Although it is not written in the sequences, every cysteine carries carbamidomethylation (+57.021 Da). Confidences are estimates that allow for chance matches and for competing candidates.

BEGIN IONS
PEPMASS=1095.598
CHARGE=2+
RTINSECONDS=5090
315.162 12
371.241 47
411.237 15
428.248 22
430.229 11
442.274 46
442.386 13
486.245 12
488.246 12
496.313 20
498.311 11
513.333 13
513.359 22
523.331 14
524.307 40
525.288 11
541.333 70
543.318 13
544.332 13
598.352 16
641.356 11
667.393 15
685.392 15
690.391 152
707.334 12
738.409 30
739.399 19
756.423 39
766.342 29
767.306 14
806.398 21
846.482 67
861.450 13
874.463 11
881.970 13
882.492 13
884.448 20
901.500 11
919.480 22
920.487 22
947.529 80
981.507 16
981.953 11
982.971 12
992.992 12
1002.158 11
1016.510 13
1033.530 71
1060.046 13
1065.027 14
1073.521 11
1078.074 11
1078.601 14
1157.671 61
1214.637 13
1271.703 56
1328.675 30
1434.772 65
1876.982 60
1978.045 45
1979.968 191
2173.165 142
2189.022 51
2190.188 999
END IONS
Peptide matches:
  VLTNIGSAYNPITGVFTAPVR | high, 99%
PTMs: none
Share of listed intensity explained: 71%
Bond coverage: 15 of 20
Residues the ladder does not order: V1-L2, P11-I12, G14-V15, P19-R21
Interpreted peaks:
2190.188	p
690.391	y6
947.529	y9
1033.530	b10
541.333	b5
846.482	y8
1434.772	y13
1157.671	y11
1876.982	y18
1271.703	y12
371.241	y3
442.274	y4
1978.045	y19
524.307	b5-17
756.423	b8
738.409	b8-18
920.487	b9 13C
428.248	b4
919.480	b9
739.399	b8-17
598.352	b6
685.392	b7
523.331	b5-18
543.318	y5
1016.510	b10-17
881.970	y17^2
488.246	int(YNPI)

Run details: The proteins were cleaved with trypsin. Data were collected on timsTOF Pro.